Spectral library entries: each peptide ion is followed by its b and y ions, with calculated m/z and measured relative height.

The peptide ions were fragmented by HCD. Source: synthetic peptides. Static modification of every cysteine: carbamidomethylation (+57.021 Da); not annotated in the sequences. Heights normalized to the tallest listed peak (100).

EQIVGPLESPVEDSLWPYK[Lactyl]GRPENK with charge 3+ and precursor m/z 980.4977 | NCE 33
moz 147.113 | RelativeIntensity 1 | assignment y1;
moz 244.129 | RelativeIntensity 1 | assignment y4^2;
moz 258.108 | RelativeIntensity 74 | assignment b2;
moz 261.156 | RelativeIntensity 4 | assignment y2;
moz 371.193 | RelativeIntensity 29 | assignment b3;
moz 470.261 | RelativeIntensity 4 | assignment b4;
moz 487.251 | RelativeIntensity 8 | assignment y4;
moz 527.282 | RelativeIntensity 2 | assignment b5;
moz 580.807 | RelativeIntensity 11 | assignment y9^2;
moz 643.352 | RelativeIntensity 2 | assignment y5;
moz 673.846 | RelativeIntensity 2 | assignment y10^2;
moz 700.374 | RelativeIntensity 17 | assignment y6;
moz 895.939 | RelativeIntensity 2 | assignment y14^2;
moz 900.490 | RelativeIntensity 8 | assignment y7;
moz 994.000 | RelativeIntensity 11 | assignment y16^2;
moz 1037.516 | RelativeIntensity 11 | assignment y17^2;
moz 1063.553 | RelativeIntensity 5 | assignment y8;
moz 1102.037 | RelativeIntensity 4 | assignment y18^2;
moz 1158.579 | RelativeIntensity 2 | assignment y19^2;
moz 1160.606 | RelativeIntensity 100 | assignment y9;
moz 1207.105 | RelativeIntensity 12 | assignment y20^2;
moz 1227.121 | RelativeIntensity 3 | assignment b21^2;
moz 1235.616 | RelativeIntensity 21 | assignment y21^2;
moz 1285.150 | RelativeIntensity 5 | assignment y22^2;
moz 1341.692 | RelativeIntensity 2 | assignment y23^2;
moz 1346.685 | RelativeIntensity 31 | assignment y10;
moz 1459.769 | RelativeIntensity 4 | assignment y11;
moz 1546.801 | RelativeIntensity 13 | assignment y12;
moz 1661.828 | RelativeIntensity 7 | assignment y13;
moz 1790.871 | RelativeIntensity 5 | assignment y14;
moz 1986.992 | RelativeIntensity 9 | assignment y16

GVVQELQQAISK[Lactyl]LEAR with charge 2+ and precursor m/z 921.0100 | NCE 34
moz 157.097 | RelativeIntensity 22 | assignment b2;
moz 175.119 | RelativeIntensity 68 | assignment y1;
moz 246.156 | RelativeIntensity 33 | assignment y2;
moz 256.166 | RelativeIntensity 23 | assignment b3;
moz 375.199 | RelativeIntensity 22 | assignment y3;
moz 480.280 | RelativeIntensity 9 | assignment y8^2;
moz 488.283 | RelativeIntensity 26 | assignment y4;
moz 513.267 | RelativeIntensity 15 | assignment b5;
moz 688.399 | RelativeIntensity 16 | assignment y5;
moz 775.431 | RelativeIntensity 100 | assignment y6;
moz 888.515 | RelativeIntensity 50 | assignment y7;
moz 959.552 | RelativeIntensity 76 | assignment y8;
moz 1087.611 | RelativeIntensity 98 | assignment y9;
moz 1215.669 | RelativeIntensity 62 | assignment y10;
moz 1328.753 | RelativeIntensity 53 | assignment y11;
moz 1457.796 | RelativeIntensity 41 | assignment y12;
moz 1585.854 | RelativeIntensity 12 | assignment y13

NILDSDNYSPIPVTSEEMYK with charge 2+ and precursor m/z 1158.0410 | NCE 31
moz 147.113 | RelativeIntensity 18 | assignment y1;
moz 228.134 | RelativeIntensity 63 | assignment b2;
moz 310.176 | RelativeIntensity 13 | assignment y2;
moz 341.218 | RelativeIntensity 21 | assignment b3;
moz 441.217 | RelativeIntensity 5 | assignment y3;
moz 456.245 | RelativeIntensity 11 | assignment b4;
moz 543.277 | RelativeIntensity 3 | assignment b5;
moz 570.259 | RelativeIntensity 15 | assignment y4;
moz 658.304 | RelativeIntensity 7 | assignment b6;
moz 699.302 | RelativeIntensity 8 | assignment y5;
moz 772.347 | RelativeIntensity 7 | assignment b7;
moz 786.334 | RelativeIntensity 18 | assignment y6;
moz 887.382 | RelativeIntensity 26 | assignment y7;
moz 930.422 | RelativeIntensity 4 | assignment y16^2;
moz 935.411 | RelativeIntensity 25 | assignment b8;
moz 986.450 | RelativeIntensity 5 | assignment y8;
moz 1022.443 | RelativeIntensity 6 | assignment b9;
moz 1083.503 | RelativeIntensity 100 | assignment y9;
moz 1119.495 | RelativeIntensity 1 | assignment b10;
moz 1196.587 | RelativeIntensity 7 | assignment y10;
moz 1293.640 | RelativeIntensity 60 | assignment y11;
moz 1380.672 | RelativeIntensity 51 | assignment y12;
moz 1543.735 | RelativeIntensity 7 | assignment y13;
moz 1657.778 | RelativeIntensity 3 | assignment y14;
moz 1745.823 | RelativeIntensity 1 | assignment b16;
moz 1772.805 | RelativeIntensity 1 | assignment y15;
moz 1974.864 | RelativeIntensity 1 | assignment y17

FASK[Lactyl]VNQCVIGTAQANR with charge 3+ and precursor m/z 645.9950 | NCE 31
moz 175.119 | RelativeIntensity 19 | assignment y1;
moz 219.113 | RelativeIntensity 15 | assignment b2;
moz 244.632 | RelativeIntensity 1 | assignment y4^2;
moz 253.634 | RelativeIntensity 1 | assignment b4^2;
moz 280.151 | RelativeIntensity 2 | assignment y5^2;
moz 289.162 | RelativeIntensity 8 | assignment y2;
moz 303.168 | RelativeIntensity 1 | assignment b5^2;
moz 306.145 | RelativeIntensity 5 | assignment b3;
moz 330.675 | RelativeIntensity 2 | assignment y6^2;
moz 360.199 | RelativeIntensity 21 | assignment y3;
moz 424.219 | RelativeIntensity 18 | assignment b7^2;
moz 488.258 | RelativeIntensity 28 | assignment y4;
moz 506.261 | RelativeIntensity 10 | assignment b4;
moz 553.769 | RelativeIntensity 2 | assignment b9^2;
moz 559.295 | RelativeIntensity 20 | assignment y5;
moz 605.329 | RelativeIntensity 19 | assignment b5;
moz 660.342 | RelativeIntensity 19 | assignment y6;
moz 666.328 | RelativeIntensity 6 | assignment y12^2;
moz 717.364 | RelativeIntensity 100 | assignment y7;
moz 719.372 | RelativeIntensity 14 | assignment b6;
moz 830.448 | RelativeIntensity 70 | assignment y8;
moz 847.431 | RelativeIntensity 13 | assignment b7;
moz 881.433 | RelativeIntensity 1 | assignment b16^2;
moz 929.516 | RelativeIntensity 11 | assignment y9;
moz 1089.547 | RelativeIntensity 1 | assignment y10;
moz 1106.530 | RelativeIntensity 8 | assignment b9;
moz 1219.614 | RelativeIntensity 1 | assignment b10;
moz 1276.635 | RelativeIntensity 1 | assignment b11

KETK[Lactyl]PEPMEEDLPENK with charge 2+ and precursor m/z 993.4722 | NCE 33
moz 147.113 | RelativeIntensity 18 | assignment y1;
moz 258.145 | RelativeIntensity 19 | assignment b2;
moz 261.156 | RelativeIntensity 89 | assignment y2;
moz 359.193 | RelativeIntensity 15 | assignment b3;
moz 390.198 | RelativeIntensity 31 | assignment y3;
moz 487.251 | RelativeIntensity 100 | assignment y4;
moz 559.309 | RelativeIntensity 32 | assignment b4;
moz 600.335 | RelativeIntensity 30 | assignment y5;
moz 785.404 | RelativeIntensity 27 | assignment b6;
moz 929.425 | RelativeIntensity 35 | assignment y15^2;
moz 1201.541 | RelativeIntensity 42 | assignment y10;
moz 1386.609 | RelativeIntensity 17 | assignment b11;
moz 1427.636 | RelativeIntensity 42 | assignment y12;
moz 1499.693 | RelativeIntensity 21 | assignment b12

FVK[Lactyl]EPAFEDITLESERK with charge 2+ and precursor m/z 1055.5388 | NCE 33
moz 147.113 | RelativeIntensity 32 | assignment y1;
moz 247.144 | RelativeIntensity 26 | assignment b2;
moz 303.214 | RelativeIntensity 30 | assignment y2;
moz 447.260 | RelativeIntensity 100 | assignment b3;
moz 519.289 | RelativeIntensity 41 | assignment y4;
moz 576.303 | RelativeIntensity 22 | assignment b4;
moz 648.331 | RelativeIntensity 22 | assignment y5;
moz 683.846 | RelativeIntensity 14 | assignment y11^2;
moz 761.415 | RelativeIntensity 29 | assignment y6;
moz 862.463 | RelativeIntensity 35 | assignment y7;
moz 975.547 | RelativeIntensity 43 | assignment y8;
moz 1090.574 | RelativeIntensity 33 | assignment y9;
moz 1219.616 | RelativeIntensity 48 | assignment y10;
moz 1366.685 | RelativeIntensity 40 | assignment y11;
moz 1534.775 | RelativeIntensity 98 | assignment y13

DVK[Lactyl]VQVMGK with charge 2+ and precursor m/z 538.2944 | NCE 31
moz 147.113 | RelativeIntensity 15 | assignment y1;
moz 204.134 | RelativeIntensity 51 | assignment y2;
moz 215.103 | RelativeIntensity 37 | assignment b2;
moz 335.175 | RelativeIntensity 54 | assignment y3;
moz 371.211 | RelativeIntensity 1 | assignment b6^2;
moz 415.219 | RelativeIntensity 63 | assignment b3;
moz 431.247 | RelativeIntensity 31 | assignment y7^2;
moz 434.243 | RelativeIntensity 36 | assignment y4;
moz 480.781 | RelativeIntensity 4 | assignment y8^2;
moz 514.287 | RelativeIntensity 7 | assignment b4;
moz 562.302 | RelativeIntensity 50 | assignment y5;
moz 642.346 | RelativeIntensity 3 | assignment b5;
moz 661.370 | RelativeIntensity 100 | assignment y6;
moz 741.414 | RelativeIntensity 4 | assignment b6;
moz 861.486 | RelativeIntensity 92 | assignment y7;
moz 929.476 | RelativeIntensity 1 | assignment b8

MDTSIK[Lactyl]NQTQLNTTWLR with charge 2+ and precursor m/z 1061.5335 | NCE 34
moz 175.119 | RelativeIntensity 100 | assignment y1;
moz 348.122 | RelativeIntensity 22 | assignment b3;
moz 1132.611 | RelativeIntensity 28 | assignment y9;
moz 1374.712 | RelativeIntensity 41 | assignment y11;
moz 1574.828 | RelativeIntensity 29 | assignment y12

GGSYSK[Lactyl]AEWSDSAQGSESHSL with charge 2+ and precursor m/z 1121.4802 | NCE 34
moz 110.071 | RelativeIntensity 16 | assignment immonium H;
moz 202.082 | RelativeIntensity 25 | assignment b3;
moz 356.193 | RelativeIntensity 60 | assignment y3;
moz 365.146 | RelativeIntensity 19 | assignment b4;
moz 443.225 | RelativeIntensity 58 | assignment y4;
moz 572.267 | RelativeIntensity 32 | assignment y5;
moz 659.299 | RelativeIntensity 30 | assignment y6;
moz 716.321 | RelativeIntensity 95 | assignment y7;
moz 844.380 | RelativeIntensity 42 | assignment y8;
moz 915.417 | RelativeIntensity 28 | assignment y9;
moz 1002.449 | RelativeIntensity 51 | assignment y10;
moz 1117.476 | RelativeIntensity 34 | assignment y11;
moz 1204.508 | RelativeIntensity 100 | assignment y12;
moz 1390.587 | RelativeIntensity 76 | assignment y13;
moz 1519.630 | RelativeIntensity 55 | assignment y14;
moz 1590.667 | RelativeIntensity 59 | assignment y15

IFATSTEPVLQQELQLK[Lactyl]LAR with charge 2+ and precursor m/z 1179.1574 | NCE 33
moz 175.119 | RelativeIntensity 32 | assignment y1;
moz 246.156 | RelativeIntensity 26 | assignment y2;
moz 261.160 | RelativeIntensity 44 | assignment b2;
moz 332.197 | RelativeIntensity 24 | assignment b3;
moz 359.240 | RelativeIntensity 31 | assignment y3;
moz 559.356 | RelativeIntensity 25 | assignment y4;
moz 672.440 | RelativeIntensity 21 | assignment y5;
moz 913.583 | RelativeIntensity 19 | assignment y7;
moz 1042.625 | RelativeIntensity 15 | assignment y8;
moz 1170.684 | RelativeIntensity 26 | assignment y9;
moz 1298.743 | RelativeIntensity 37 | assignment y10;
moz 1411.827 | RelativeIntensity 32 | assignment y11;
moz 1607.948 | RelativeIntensity 100 | assignment y13